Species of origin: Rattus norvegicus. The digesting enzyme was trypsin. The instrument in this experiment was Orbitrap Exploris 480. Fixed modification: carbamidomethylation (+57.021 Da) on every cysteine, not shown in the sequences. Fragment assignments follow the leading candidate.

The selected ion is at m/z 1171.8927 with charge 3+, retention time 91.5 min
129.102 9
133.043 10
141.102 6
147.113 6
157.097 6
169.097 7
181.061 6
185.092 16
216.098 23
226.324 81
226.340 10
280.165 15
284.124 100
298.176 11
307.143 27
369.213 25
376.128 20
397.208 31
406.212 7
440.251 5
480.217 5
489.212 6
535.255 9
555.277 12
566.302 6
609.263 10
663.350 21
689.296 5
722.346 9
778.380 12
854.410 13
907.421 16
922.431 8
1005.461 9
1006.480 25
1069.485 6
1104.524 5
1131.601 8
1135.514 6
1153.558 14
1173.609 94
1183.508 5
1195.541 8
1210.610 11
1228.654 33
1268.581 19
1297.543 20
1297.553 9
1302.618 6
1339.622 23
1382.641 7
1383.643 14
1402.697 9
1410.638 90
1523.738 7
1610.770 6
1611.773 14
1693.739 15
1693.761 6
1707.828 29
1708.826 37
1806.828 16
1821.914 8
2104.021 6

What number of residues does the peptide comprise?
Peptide length = 31 residues.

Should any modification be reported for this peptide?
No, none.

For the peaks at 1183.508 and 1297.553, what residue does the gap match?
Gap: 114.045 | Match: asparagine (N) | Residue mass: 114.043

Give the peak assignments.
129.102 -> y1-H2O, 133.043 -> C(cam) immonium, 147.113 -> y1, 216.098 -> b2, 280.165 -> int LPS-H2O, 284.124 -> int PAD, 298.176 -> int LPS, 307.143 -> y2, 369.213 -> int PSIA, 376.128 -> b3, 397.208 -> int IPAD, 406.212 -> y3, 440.251 -> int PSIAA, 480.217 -> int HDNI, 489.212 -> b4, 535.255 -> y4, 555.277 -> int PSIAAD, 663.350 -> y5, 689.296 -> b6, 778.380 -> y6, 854.410 -> y15^2, 907.421 -> y7, 1006.480 -> y8, 1153.558 -> y9, 1183.508 -> b10, 1268.581 -> y10, 1297.553 -> b11, 1339.622 -> y11, 1382.641 -> a12, 1410.638 -> b12, 1523.738 -> y13, 1610.770 -> y14, 1693.739 -> b15, 1707.828 -> y15, 1708.826 -> y15 iso1, 1806.828 -> b16, 2104.021 -> b19

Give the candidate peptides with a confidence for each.
SQCLAEIEHDNIPADLPSIAADFVEDKEVCK (confidence 99%)